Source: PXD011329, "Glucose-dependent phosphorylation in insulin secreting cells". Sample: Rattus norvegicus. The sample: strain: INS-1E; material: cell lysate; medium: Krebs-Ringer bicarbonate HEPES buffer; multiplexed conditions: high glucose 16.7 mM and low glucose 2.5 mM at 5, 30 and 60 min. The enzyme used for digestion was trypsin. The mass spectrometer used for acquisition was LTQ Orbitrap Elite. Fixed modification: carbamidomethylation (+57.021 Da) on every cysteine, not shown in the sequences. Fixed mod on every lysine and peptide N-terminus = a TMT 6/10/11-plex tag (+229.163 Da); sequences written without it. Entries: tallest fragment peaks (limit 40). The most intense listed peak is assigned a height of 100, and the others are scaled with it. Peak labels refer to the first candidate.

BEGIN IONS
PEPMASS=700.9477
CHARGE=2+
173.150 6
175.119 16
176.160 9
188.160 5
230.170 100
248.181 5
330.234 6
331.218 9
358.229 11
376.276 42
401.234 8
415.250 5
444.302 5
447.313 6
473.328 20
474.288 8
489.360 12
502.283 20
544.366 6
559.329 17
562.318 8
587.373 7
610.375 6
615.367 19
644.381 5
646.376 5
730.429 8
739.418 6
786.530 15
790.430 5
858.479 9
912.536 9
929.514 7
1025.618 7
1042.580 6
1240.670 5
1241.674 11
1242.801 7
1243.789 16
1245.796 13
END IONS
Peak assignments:
| m/z | ion |
|---|---|
| 376.276 | y1 |
| 489.360 | y2 |
| 786.530 | y5 |
| 401.234 | b2 |
| 502.283 | b3 |
| 615.367 | b4 |
| 912.536 | b7 |
| 1025.618 | b8 |
| 474.288 | a3 |
| 587.373 | a4 |
| 230.170 | cleaved tag |
Suggested sequence: GNTISPIIK
Estimated confidence: very strong
Close rivals: none
PTMs: only the fixed ones
Chemical formula: C58[13C]8H115N13[15N]2O17
Mass error: +0.3 ppm
Matched intensity: 50%
Bonds covered: 5 of 8
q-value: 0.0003
Observed mass: 1399.881 Da